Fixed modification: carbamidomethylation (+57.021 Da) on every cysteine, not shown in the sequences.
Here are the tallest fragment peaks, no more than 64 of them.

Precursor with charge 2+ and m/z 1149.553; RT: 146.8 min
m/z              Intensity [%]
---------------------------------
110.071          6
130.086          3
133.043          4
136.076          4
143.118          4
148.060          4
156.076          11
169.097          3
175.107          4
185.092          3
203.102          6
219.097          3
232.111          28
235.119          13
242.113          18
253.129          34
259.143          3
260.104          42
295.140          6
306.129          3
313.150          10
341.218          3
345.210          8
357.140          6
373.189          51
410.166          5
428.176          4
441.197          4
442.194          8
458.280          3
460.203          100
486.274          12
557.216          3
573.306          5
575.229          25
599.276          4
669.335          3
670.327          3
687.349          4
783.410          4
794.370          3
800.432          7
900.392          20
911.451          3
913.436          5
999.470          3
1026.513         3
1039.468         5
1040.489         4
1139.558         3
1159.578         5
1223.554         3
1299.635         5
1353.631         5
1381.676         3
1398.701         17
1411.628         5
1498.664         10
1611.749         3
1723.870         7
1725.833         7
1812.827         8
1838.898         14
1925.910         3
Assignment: CVLLSNLSSTSHVPEVDPGSAE
Confidence: 0.99
PTMs: only the fixed ones
Molecular formula: C96H156N26O37S
Monoisotopic mass: 2297.0845 Da
Bonds covered: 15 of 21
Organism: Homo sapiens
Neutral mass: 2297.091 Da
Order not fixed by the main ion series: C1-V2, S9-T10, S11-H12, P14-V16, P18-G19
Ions assigned: y1+ = 148.06, y2+ = 219.10, y3+ = 306.13, y5+ = 460.20, y6+ = 575.23, y9+ = 900.39, y10+ = 999.47, y12+ = 1223.55, y14+ = 1411.63, y15+ = 1498.66, y16+ = 1611.75, y18+ = 1812.83, y19+ = 1925.91, b2+ = 260.10, b3+ = 373.19, b4+ = 486.27, b5+ = 573.31, b6+ = 687.35, b7+ = 800.43, b12+ = 1299.64, b13+ = 1398.70, b16+ = 1723.87, b17+ = 1838.90, y5-H2O+ = 442.19, y6-H2O+ = 557.22, b6-H2O+ = 669.34, b6-NH3+ = 670.33, b7-NH3+ = 783.41, b13-NH3+ = 1381.68, a1+ = 133.04, a2+ = 232.11, a4+ = 458.28, int(PGS) = 242.11, int(PGSA) = 313.15, int(DPGS) = 357.14, int(PEVD) = 441.20, imm(H) = 110.07

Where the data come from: Origin (species): Homo sapiens. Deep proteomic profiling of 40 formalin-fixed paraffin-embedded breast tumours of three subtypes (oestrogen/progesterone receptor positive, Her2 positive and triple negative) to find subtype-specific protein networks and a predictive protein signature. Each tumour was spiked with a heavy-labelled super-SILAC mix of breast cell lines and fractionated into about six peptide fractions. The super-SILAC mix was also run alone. Experimental condition: material: breast tumour tissue (FFPE) spiked with super-SILAC mix. These are HCD spectra.